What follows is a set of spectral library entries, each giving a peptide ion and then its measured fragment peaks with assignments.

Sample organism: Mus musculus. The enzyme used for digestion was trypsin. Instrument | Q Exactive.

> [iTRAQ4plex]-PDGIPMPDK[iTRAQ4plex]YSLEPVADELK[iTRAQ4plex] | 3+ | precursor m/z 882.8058
101.071	6	?
110.071	30	?
120.081	46	?
133.043	8	?
136.076	20	immonium Y
138.055	10	?
145.108	49	cleaved tag
159.092	12	?
163.118	10	?
169.134	14	?
175.119	15	?
183.149	9	?
197.129	10	?
204.134	7	?
211.143	6	?
213.087	9	?
228.182	16	?
230.113	11	?
230.198	8	?
232.140	7	?
246.156	8	?
258.193	14	?
270.109	11	?
274.151	10	?
291.215	100	y1
301.185	9	?
357.189	16	b2
387.234	7	?
388.267	25	?
390.282	8	?
404.299	30	y2
406.240	8	?
414.211	27	b3
418.224	25	?
422.725	7	?
444.141	9	?
462.152	12	?
490.278	14	?
492.294	6	?
499.300	28	a4
500.295	11	?
515.331	9	y3-H2O
527.294	38	b4
533.191	9	?
533.343	14	y3
553.293	27	?
566.272	22	?
581.288	66	?
620.342	6	b9²⁺
644.338	16	?
648.356	7	?
652.361	11	?
680.356	39	?
701.868	7	b10²⁺
703.331	15	?
719.405	13	y5
751.392	22	?
757.422	16	?
816.414	6	?
823.565	7	?
898.551	11	?
915.531	23	y7
1032.490	10	?
1035.645	10	?
ID confidence: 99%